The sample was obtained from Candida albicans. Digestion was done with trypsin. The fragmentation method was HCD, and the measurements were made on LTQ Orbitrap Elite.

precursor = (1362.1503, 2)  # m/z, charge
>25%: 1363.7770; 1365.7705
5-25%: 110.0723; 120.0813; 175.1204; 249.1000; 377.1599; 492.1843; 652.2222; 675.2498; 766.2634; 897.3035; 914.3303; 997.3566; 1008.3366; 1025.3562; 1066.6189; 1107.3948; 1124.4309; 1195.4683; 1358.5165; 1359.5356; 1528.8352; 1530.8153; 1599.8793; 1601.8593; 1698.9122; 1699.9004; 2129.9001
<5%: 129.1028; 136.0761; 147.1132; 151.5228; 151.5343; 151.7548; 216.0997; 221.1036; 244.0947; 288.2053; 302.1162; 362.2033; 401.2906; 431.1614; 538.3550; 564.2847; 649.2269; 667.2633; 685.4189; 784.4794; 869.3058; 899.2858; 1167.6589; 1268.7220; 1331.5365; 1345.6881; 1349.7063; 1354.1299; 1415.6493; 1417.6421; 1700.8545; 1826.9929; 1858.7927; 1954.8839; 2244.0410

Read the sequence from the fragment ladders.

The precursor at m/z 1362.1503, charge 2+, has a neutral mass of 2722.286 Da.

y series, read from the C-terminus, beginning at water plus a proton (19.018):
y1 175.1204: +156.1026 = R
y2 288.2053: +113.0849 = L/I
y3 401.2906: +113.0853 = L/I
y4 538.3550: +137.0644 = H
y5 685.4189: +147.0639 = F
y6 784.4794: +99.0605 = V
y(n) 1066.6189: +282.1395 = a stretch that the mass alone does not identify
y(n) 1167.6589: +101.0400 = T
y(n) 1268.7220: +101.0631 = T
y(n) 1365.7705: +97.0485 = P
y(n) 1528.8352: +163.0647 = Y
y(n) 1599.8793: +71.0441 = A
y(n) 1826.9929: +227.1136 = maybe L/I + N, or Q + V; order not shown
How far from the last y ion to MH+? 896.30 = a stretch that the mass alone does not identify

The b-ion series, read from the N-terminus, with a start of 1.007 (one proton):
b2 249.1000: +248.0927 = maybe M(+15.99) + T; order not shown
b3 377.1599: +128.0599 = Q
b4 492.1843: +115.0244 = D
b5 652.2222: +160.0379 = C(+57.02)
b6 766.2634: +114.0412 = N
b7 897.3035: +131.0401 = M
b8 1025.3562: +128.0527 = Q
b9 1124.4309: +99.0747 = V
b10 1195.4683: +71.0374 = A
b11 1358.5165: +163.0482 = Y

Result: [gap 248.0927]QDC[Carbamidomethyl]NMQVAYPTT[gap 282.1395]VFHLLR, incomplete where a mass is shown. Any L could be I.

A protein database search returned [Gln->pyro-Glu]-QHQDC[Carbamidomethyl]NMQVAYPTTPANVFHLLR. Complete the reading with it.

248.0927 Da is [Gln->pyro-Glu]-QH, whose residues add up to 248.091.
282.1395 Da is PAN, whose residues add up to 282.133.
Whole peptide: calculated 2722.274 Da, measured 2722.286.

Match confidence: very high, 99%
Explained peaks:
- 175.1204: y1
- 288.2053: y2
- 401.2906: y3
- 538.3550: y4
- 685.4189: y5
- 784.4794: y6
- 1066.6189: y9
- 1167.6589: y10
- 1268.7220: y11
- 1365.7705: y12
- 1528.8352: y13
- 1599.8793: y14
- 1826.9929: y16
- 249.1000: b2
- 377.1599: b3
- 492.1843: b4
- 652.2222: b5
- 766.2634: b6
- 897.3035: b7
- 1025.3562: b8
- 1124.4309: b9
- 1195.4683: b10
- 1358.5165: b11
- 1008.3366: b8-NH3
- 1107.3948: b9-NH3
- 221.1036: a2
- 869.3058: a7
- 216.0997: int. QD-CO
- 244.0947: int. QD
- 110.0723: Imm-H
- 120.0813: Imm-F
- 136.0761: Imm-Y